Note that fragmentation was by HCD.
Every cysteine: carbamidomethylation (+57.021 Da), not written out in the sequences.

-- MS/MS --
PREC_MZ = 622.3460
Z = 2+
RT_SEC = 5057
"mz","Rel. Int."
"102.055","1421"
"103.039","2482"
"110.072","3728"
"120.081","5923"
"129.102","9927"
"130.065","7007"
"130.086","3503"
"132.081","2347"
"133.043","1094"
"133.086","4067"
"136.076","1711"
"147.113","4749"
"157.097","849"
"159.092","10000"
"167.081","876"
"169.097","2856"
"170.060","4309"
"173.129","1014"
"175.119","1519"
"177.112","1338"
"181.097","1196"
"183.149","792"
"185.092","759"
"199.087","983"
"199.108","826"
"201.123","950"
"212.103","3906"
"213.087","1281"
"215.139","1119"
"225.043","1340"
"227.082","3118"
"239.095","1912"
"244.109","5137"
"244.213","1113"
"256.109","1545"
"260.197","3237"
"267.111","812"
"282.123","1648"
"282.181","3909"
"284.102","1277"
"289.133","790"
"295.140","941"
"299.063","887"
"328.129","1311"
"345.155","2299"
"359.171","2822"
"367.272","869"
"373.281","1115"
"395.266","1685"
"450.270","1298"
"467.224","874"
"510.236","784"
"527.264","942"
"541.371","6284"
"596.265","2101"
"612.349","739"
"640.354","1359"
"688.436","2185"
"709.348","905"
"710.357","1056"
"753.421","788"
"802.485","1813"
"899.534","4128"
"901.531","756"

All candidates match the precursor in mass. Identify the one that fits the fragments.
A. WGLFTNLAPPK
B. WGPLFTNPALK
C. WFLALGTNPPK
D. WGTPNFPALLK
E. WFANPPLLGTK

Answer: D, WGTPNFPALLK.

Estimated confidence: 99%
Peak assignments:
* 120.081 = F immonium
* 129.102 = y_1-H2O
* 130.086 = y_1-NH3
* 147.113 = y_1
* 159.092 = W immonium
* 244.109 = b_2
* 260.197 = y_2
* 282.181 = PAL internal
* 345.155 = b_3
* 359.171 = PNF internal
* 373.281 = y_3
* 395.266 = PALL internal
* 450.270 = y_8 2+
* 527.264 = PNFPA internal
* 541.371 = y_5
* 688.436 = y_6
* 802.485 = y_7
* 899.534 = y_8